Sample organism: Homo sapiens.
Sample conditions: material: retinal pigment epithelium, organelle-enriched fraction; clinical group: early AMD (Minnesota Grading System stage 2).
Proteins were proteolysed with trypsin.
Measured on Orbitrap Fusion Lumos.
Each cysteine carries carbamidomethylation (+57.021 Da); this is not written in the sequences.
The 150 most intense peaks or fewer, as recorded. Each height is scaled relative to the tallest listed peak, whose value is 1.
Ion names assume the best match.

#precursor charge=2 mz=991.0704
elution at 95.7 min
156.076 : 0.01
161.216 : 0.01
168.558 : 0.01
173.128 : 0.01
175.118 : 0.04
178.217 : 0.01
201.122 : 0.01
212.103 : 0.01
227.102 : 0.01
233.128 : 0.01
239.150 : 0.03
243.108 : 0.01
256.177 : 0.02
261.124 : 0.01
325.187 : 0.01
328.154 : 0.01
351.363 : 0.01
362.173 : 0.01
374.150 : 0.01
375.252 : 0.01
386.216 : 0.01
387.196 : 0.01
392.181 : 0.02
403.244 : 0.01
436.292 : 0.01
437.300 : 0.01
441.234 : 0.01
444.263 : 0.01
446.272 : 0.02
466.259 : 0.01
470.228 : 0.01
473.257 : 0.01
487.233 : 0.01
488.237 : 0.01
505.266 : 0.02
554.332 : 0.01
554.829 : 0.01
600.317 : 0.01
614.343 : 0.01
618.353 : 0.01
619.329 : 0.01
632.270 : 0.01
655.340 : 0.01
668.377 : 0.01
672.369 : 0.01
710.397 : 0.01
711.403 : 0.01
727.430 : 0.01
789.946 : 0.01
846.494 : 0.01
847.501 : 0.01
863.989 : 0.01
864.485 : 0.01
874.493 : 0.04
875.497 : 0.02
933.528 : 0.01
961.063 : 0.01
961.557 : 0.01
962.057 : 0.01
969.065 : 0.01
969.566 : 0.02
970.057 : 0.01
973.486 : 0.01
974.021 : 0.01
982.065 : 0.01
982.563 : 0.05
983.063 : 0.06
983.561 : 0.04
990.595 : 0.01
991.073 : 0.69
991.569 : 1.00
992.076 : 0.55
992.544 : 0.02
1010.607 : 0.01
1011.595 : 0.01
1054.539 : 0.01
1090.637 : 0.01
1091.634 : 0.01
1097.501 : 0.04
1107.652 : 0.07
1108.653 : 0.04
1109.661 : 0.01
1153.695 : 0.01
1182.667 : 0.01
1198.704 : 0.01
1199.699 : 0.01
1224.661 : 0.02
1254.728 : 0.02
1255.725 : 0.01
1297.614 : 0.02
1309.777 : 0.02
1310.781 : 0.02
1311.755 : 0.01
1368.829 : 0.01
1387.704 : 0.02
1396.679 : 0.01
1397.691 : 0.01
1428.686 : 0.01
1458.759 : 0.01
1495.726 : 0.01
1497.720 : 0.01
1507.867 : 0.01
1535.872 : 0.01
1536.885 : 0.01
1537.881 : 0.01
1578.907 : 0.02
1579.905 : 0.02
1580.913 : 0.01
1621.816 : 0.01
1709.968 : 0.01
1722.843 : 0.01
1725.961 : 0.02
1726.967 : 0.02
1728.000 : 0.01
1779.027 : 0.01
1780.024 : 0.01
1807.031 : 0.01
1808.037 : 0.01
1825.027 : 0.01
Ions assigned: y1 +R 175.118; y4 +TVA 446.272; y6 +PE 672.369; y9 +PLK 1010.607; y10 +P 1107.652; y10++ 554.332; y11 +F 1254.728; y14 +PNL 1578.907; y14++ 789.946; y15 +F 1725.961; b2 +VR 256.177; b3 +F 403.244; b5 +PN 614.343; b6 +L 727.430; b7 +F 874.493; b11 1309.777; b13 +PE 1535.872; b16 +TVA 1807.031; y6-NH3 655.340; y10-NH3 1090.637; b2-NH3 239.150; b3-NH3 386.216; b6-NH3 710.397; a3 375.252; a7 846.494; a16 1779.027; parent-H2O++ 982.065; parent-NH3++ 982.563; parent++ 991.073; int(TV-CO) 173.128; int(TV) 201.122; int(PN) 212.103; int(PE) 227.102; int(PNL) 325.187; int(PPLK) 436.292; y10++ M+1 554.829; b6-NH3 M+1 711.403; a7 M+1 847.501; b7 M+1 875.497; parent-NH3++ M+1 983.063; parent-NH3++ M+2 983.561; parent++ M+1 991.569; parent++ M+2 992.076; y10-NH3 M+1 1091.634; y10 M+1 1108.653; y10 M+2 1109.661; y11 M+1 1255.725; b11 M+1 1310.781; b13 M+1 1536.885; b13 M+2 1537.881; y14 M+1 1579.905; y14 M+2 1580.913; y15 M+1 1726.967; a16 M+1 1780.024; b16 M+1 1808.037
Ranking: {"VRFPNLFPPLKPETVAR": "near certain"}
Modified residues: none | Monoisotopic mass: 1980.1309 Da | Explained intensity: 86% | Observed mass: 1980.126 Da